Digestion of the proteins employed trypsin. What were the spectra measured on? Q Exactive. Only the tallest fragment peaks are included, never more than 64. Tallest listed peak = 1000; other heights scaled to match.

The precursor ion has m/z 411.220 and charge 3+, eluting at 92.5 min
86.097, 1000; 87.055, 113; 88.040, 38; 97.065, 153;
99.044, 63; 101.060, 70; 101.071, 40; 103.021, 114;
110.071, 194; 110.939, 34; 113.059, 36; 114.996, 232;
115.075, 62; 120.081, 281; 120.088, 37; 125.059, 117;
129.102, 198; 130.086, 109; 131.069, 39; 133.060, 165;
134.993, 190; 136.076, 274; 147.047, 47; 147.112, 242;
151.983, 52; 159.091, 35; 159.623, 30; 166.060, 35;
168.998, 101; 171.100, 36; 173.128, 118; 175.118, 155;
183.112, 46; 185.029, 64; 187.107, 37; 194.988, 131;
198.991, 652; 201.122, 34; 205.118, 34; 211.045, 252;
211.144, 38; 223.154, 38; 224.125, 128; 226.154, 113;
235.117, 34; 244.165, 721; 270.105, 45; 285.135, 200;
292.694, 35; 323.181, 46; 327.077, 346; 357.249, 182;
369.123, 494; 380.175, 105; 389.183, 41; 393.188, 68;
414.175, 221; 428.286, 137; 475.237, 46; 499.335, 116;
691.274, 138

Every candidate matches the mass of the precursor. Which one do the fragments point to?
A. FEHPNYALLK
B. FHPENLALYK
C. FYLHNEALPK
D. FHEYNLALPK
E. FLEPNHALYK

Answer: D
Matches (b and y ions) = 2 for A, 2 for B, 4 for C, 7 for D and 1 for E.

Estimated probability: 99%
Interpreted peaks: 86.097: imm. L/I | 87.055: imm. N | 110.071: imm. H | 120.081: imm. F | 129.102: y1-H2O | 130.086: y1-NH3 | 136.076: imm. Y | 147.112: y1 | 211.144: int. LP | 226.154: y2-H2O | 244.165: y2 | 285.135: b2 | 357.249: y3 | 414.175: b3 | 428.286: y4 | 691.274: b5